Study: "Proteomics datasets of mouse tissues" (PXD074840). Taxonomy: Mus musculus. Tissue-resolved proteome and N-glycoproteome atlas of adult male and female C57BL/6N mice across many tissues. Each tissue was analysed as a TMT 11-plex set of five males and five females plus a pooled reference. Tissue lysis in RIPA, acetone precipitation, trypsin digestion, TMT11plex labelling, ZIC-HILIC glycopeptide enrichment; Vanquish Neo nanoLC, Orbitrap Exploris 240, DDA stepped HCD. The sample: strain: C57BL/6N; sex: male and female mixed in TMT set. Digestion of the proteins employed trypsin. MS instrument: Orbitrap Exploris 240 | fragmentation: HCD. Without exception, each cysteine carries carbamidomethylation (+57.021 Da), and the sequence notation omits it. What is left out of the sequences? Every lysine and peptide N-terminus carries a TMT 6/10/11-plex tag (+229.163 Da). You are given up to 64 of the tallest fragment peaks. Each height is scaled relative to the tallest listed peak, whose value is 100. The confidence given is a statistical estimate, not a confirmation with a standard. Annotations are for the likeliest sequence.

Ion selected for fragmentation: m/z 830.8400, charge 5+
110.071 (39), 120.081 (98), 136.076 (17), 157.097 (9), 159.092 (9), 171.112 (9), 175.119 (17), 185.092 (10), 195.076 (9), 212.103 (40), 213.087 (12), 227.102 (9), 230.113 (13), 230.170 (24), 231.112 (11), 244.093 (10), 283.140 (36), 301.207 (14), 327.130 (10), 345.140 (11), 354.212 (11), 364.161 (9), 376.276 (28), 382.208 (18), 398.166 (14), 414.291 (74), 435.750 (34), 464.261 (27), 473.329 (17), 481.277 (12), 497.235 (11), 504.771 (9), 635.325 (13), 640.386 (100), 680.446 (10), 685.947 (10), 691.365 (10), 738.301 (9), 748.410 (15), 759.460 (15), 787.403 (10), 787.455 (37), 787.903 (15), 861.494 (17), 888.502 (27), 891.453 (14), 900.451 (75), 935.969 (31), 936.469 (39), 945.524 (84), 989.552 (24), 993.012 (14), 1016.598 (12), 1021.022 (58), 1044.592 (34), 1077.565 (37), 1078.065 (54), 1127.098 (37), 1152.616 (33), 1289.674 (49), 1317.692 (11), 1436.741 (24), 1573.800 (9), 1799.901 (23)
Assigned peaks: 175.119 = y1 +R, 635.325 = y5, 748.410 = y6 +L, 861.494 = y7 +L, 989.552 = y8 +Q, 1152.616 = y9 +Y, 1289.674 = y10 +H, 1436.741 = y11 +F, 1573.800 = y12 +H, 787.403 = y12++, 1799.901 = y14 +PE, 900.451 = y14++, 935.969 = y15++ +A, 1021.022 = y17++ +GL, 1077.565 = y18++ +I, 1127.098 = y19++ +V, 1317.692 = y23++, 301.207 = b1 +A, 414.291 = b2 +L, 640.386 = b4 +PE, 787.455 = b5 +F, 888.502 = b6 +T, 945.524 = b7 +G, 1044.592 = b8 +V, 891.453 = y14-H2O++, 759.460 = a5, 1016.598 = a8, 157.097 = internal GV, 171.112 = internal AV, 185.092 = internal DP-CO, 212.103 = internal PN, 213.087 = internal DP, 227.102 = internal PE, 230.113 = internal QT, 244.093 = internal QD, 283.140 = internal PNA, 327.130 = internal DPN, 345.140 = internal TQD, 364.161 = internal PEH, 382.208 = internal PNAV, 398.166 = internal DPNA, 481.277 = internal PNAVV, 110.071 = immonium H, 120.081 = immonium F, 136.076 = immonium Y, 230.170 = intact tag, 787.903 = y12++ isotope, 936.469 = y15++ isotope, 1078.065 = y18++ isotope
Best match: ALPEFTGVQTQDPNAVVIGLAPEHFHYQLLNQAFR (confident)
PTMs: only the fixed ones; Molecular formula: C188[13C]4H290N49[15N]O53; Intensity explained: 87%; Cleavages seen: 22 of 34; From protein: Haloacid dehalogenase-like hydrolase domain-containing protein 2 (Hdhd2, Q3UGR5); Organism: Mus musculus